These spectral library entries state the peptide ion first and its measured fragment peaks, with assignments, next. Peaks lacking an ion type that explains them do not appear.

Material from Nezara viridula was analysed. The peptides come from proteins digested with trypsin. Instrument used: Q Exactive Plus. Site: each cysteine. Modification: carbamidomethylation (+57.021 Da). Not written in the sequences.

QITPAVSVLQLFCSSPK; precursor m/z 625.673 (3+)
(725.333;100) (y6)
(966.471;79) (y8)
(838.419;73) (y7)
(679.376;53) (b7-H2O)
(1079.556;24) (y9)
(214.155;19) (a2)
(578.258;19) (y5)
(418.230;18) (y4)
(242.149;16) (b2)
(331.197;16) (y3)
(796.446;14) (b8)
(244.166;14) (y2)
(778.446;13) (b8-H2O)
Assignment confidence: 99%

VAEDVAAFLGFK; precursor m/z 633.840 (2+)
(171.112;100) (b2)
(753.427;95) (y7)
(143.118;87) (a2)
(1096.563;59) (y10)
(967.524;59) (y9)
(682.390;45) (y6)
(415.181;33) (b4)
(611.356;32) (y5)
(852.499;31) (y8)
(351.202;31) (y3)
(464.285;31) (y4)
(147.112;30) (y1)
(1167.608;27) (y11)
(316.114;26) (int AED)
(120.081;20) (immonium F)
(129.102;16) (y1-H2O)
(245.076;16) (int ED)
(201.086;14) (int AE)
(294.181;11) (y2)
(300.155;10) (b3)
(102.055;10) (immonium E)
(397.169;10) (b4-H2O)
(173.092;5) (int AE-CO)
(130.086;5) (y1-NH3)
(387.189;4) (a4)
(357.176;4) (int DVAA)
(290.148;3) (int AAF)
(242.150;3) (int VAA)
(272.160;3) (a3)
(286.139;3) (int DVA)
Assignment confidence: 99%

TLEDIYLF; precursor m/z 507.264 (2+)
(86.097;100) (immonium L/I)
(166.086;88) (y1)
(120.081;80) (immonium F)
(136.076;33) (immonium Y)
(187.144;21) (a2)
(459.200;18) (b4)
(441.194;10) (b4-H2O)
(358.160;10) (int LED)
(215.139;9) (b2)
(279.172;9) (y2)
(735.350;8) (b6)
Assignment confidence: 98%